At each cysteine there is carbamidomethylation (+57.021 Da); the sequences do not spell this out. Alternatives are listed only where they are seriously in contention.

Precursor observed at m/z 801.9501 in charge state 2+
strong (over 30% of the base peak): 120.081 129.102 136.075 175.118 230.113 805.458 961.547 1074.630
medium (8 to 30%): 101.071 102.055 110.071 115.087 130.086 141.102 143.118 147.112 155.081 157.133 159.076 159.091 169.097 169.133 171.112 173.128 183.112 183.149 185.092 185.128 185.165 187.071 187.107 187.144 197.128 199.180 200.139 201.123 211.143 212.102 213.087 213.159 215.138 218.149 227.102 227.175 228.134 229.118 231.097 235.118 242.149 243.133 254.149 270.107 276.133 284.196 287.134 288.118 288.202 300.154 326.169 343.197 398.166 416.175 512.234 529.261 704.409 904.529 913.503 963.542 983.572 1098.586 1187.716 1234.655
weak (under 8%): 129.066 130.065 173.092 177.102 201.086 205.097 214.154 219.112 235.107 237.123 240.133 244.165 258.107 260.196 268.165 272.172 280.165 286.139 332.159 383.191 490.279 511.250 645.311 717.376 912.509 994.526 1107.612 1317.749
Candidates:
1. GETQILGVTTLAMLR [99%]
Modifications: none | Formula: C69H123N19O22S | Theoretical neutral mass: 1601.8811 Da | Mass error: +2.8 ppm | Matched intensity: 32% | Bonds covered: 11 of 14 | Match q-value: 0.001
Interpreted peaks: 101.07 immonium Q | 102.06 immonium E | 159.08 a2 | 175.12 y1 | 187.07 b2 | 270.11 b3-H2O | 284.20 int. ILG | 288.12 b3 | 288.20 y2 | 343.20 int. TQI | 398.17 b4-H2O | 416.18 b4 | 490.28 y4 | 511.25 b5-H2O | 512.23 b5-NH3 | 529.26 b5 | 704.41 y6 | 805.46 y7 | 904.53 y8 | 961.55 y9 | 1074.63 y10 | 1187.72 y11

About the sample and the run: Sample details: organism: Homo sapiens; material: ancient dental calculus; protein fraction: insoluble (GuHCl). The sample was digested using trypsin.